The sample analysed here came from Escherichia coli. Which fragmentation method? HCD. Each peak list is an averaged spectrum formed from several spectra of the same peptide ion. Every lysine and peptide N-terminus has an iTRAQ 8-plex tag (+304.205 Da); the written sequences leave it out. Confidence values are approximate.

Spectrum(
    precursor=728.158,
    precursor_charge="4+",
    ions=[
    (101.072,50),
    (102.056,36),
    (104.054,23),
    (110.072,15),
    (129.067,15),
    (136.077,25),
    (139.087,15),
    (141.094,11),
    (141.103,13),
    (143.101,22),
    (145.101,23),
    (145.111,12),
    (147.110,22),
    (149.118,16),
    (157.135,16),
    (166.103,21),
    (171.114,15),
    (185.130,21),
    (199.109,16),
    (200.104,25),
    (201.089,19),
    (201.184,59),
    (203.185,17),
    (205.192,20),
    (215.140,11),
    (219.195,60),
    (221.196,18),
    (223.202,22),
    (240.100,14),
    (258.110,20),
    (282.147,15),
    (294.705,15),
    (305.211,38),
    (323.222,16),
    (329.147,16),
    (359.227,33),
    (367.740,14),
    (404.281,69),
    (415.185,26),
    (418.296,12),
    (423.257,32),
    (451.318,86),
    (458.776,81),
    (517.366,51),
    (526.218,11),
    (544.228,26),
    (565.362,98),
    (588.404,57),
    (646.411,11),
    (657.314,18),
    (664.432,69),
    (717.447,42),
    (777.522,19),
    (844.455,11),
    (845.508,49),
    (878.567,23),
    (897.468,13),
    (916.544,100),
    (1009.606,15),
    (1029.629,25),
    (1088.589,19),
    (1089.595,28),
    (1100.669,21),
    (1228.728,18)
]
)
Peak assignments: 101.072: Q immonium, 102.056: E immonium, 104.054: M immonium, 157.135: int LA-28, 171.114: int PT-28, 185.130: int LA, 199.109: int PT, 200.104: int QA, 201.089: int AE, 215.140: int TL, 240.100: int EQ-18, 258.110: int EQ, 305.211: cleaved tag, 329.147: int AEQ, 404.281: b1, 415.185: int PTTD, 451.318: y1, 517.366: b2, 544.228: int PTTDE, 565.362: y2, 588.404: b3, 657.314: int PTTDEL, 664.432: y3, 717.447: b4, 777.522: y4, 845.508: b5, 878.567: y5, 916.544: b6, 1029.629: b7, 1088.589: y17-17^2+, 1100.669: b8, 1228.728: b9
Leading candidate: VLAEQALAQPTTDELM(ox)TLVNK
ID confidence: 0.98
Elemental formula: C113[13C]14H217N31[15N]2O41S
Matched intensity: 61%
Backbone bonds with an ion: 14 of 20
Protein: Phosphoenolpyruvate-protein phosphotransferase (ptsI, P08839)
Position in protein: 547-567
Order not fixed by the main ion series: P10-M16